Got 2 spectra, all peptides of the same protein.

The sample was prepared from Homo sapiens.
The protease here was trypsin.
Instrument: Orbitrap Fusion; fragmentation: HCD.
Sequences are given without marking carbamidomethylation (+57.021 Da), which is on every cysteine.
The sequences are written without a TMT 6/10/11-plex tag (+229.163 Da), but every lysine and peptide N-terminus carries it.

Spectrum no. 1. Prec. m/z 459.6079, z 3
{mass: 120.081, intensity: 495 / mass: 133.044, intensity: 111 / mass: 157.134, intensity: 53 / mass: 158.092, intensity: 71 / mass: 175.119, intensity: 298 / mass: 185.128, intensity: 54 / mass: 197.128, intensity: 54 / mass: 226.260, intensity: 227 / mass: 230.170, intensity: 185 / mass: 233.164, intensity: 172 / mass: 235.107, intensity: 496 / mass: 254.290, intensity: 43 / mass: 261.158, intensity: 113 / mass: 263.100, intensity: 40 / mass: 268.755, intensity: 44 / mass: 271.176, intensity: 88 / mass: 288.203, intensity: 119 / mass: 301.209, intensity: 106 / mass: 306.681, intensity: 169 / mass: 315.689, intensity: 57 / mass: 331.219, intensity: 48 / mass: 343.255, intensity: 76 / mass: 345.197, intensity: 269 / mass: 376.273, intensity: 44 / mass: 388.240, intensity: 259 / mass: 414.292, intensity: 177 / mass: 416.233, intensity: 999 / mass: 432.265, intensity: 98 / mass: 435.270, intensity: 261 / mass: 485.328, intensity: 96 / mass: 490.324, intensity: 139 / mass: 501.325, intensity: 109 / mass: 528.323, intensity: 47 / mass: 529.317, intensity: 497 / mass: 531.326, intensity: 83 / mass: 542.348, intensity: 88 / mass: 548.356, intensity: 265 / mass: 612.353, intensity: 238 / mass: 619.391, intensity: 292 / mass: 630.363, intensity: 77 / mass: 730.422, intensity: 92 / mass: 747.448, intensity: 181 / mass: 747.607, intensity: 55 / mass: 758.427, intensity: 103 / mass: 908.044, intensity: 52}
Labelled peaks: 120.081 [immonium F] | 157.134 [AI-CO internal] | 158.092 [y1-NH3] | 175.119 [y1] | 185.128 [AI internal] | 230.170 [intact tag] | 233.164 [LF-CO internal] | 261.158 [LF internal] | 271.176 [y2-NH3] | 288.203 [y2] | 345.197 [b1] | 388.240 [a2] | 416.233 [b2] | 435.270 [y3] | 501.325 [a3] | 529.317 [b3] | 531.326 [y4-NH3] | 548.356 [y4] | 612.353 [b4-H2O] | 619.391 [y5] | 630.363 [b4] | 730.422 [y6-NH3] | 747.448 [y6] | 758.427 [b5]
Proposed sequence: DAITQALFLR - 99%

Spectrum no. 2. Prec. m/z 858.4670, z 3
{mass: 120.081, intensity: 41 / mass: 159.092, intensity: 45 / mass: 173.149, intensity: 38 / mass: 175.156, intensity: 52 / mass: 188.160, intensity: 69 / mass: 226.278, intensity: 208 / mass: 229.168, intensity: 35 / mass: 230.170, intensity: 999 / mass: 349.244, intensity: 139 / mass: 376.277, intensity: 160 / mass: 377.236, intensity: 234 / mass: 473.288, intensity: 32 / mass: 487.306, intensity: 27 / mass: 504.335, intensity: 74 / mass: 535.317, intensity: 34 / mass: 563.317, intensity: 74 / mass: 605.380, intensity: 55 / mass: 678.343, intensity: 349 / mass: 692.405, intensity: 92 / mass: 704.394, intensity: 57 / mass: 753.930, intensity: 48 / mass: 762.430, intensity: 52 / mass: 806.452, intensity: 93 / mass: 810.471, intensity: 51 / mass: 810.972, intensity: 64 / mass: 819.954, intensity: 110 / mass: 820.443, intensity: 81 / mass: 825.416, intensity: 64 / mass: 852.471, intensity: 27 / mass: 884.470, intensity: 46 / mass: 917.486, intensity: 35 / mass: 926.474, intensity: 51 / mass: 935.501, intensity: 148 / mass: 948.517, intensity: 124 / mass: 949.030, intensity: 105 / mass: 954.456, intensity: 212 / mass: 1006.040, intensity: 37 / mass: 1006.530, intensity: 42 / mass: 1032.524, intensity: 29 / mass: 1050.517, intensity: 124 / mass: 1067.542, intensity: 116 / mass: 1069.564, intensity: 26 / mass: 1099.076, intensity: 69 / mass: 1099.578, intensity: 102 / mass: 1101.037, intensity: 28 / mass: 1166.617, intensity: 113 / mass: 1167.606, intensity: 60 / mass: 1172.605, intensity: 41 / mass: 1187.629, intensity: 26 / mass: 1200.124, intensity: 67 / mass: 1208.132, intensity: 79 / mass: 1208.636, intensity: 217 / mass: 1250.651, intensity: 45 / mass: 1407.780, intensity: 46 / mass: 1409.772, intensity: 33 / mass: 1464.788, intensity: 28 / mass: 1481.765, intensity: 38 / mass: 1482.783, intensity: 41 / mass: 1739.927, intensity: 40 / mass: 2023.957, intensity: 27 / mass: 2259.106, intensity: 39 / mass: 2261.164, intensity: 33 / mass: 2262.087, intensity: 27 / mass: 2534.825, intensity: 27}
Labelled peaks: 120.081 [immonium F] | 159.092 [immonium W] | 230.170 [intact tag] | 349.244 [a1] | 376.277 [y1] | 377.236 [b1] | 473.288 [KD internal] | 487.306 [y2-NH3] | 504.335 [y2] | 535.317 [a2] | 563.317 [b2] | 605.380 [y3] | 678.343 [b3] | 692.405 [y4] | 704.394 [y8++] | 753.930 [y9++] | 762.430 [b8++] | 806.452 [y5] | 810.471 [y10++] | 810.972 [y10++ 13C] | 819.954 [b9++] | 825.416 [b4] | 852.471 [parent-H2O+++] | 884.470 [b10++] | 917.486 [y6-H2O] | 935.501 [y6] | 948.517 [y12++] | 954.456 [b5] | 1006.040 [y13++] | 1032.524 [y7-H2O] | 1050.517 [y7] | 1067.542 [b6] | 1099.076 [y14++] | 1099.578 [b14++] | 1166.617 [b7] | 1407.780 [y8]
Proposed sequence: FWDFELVKDENSTQK - 99%

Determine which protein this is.
WD repeat-containing protein 3 (WDR3, Q9UNX4).

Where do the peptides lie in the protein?
DAITQALFLR (150-159), FWDFELVKDENSTQK (522-536).

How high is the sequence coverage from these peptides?
They cover 25 of 943 residues (3%).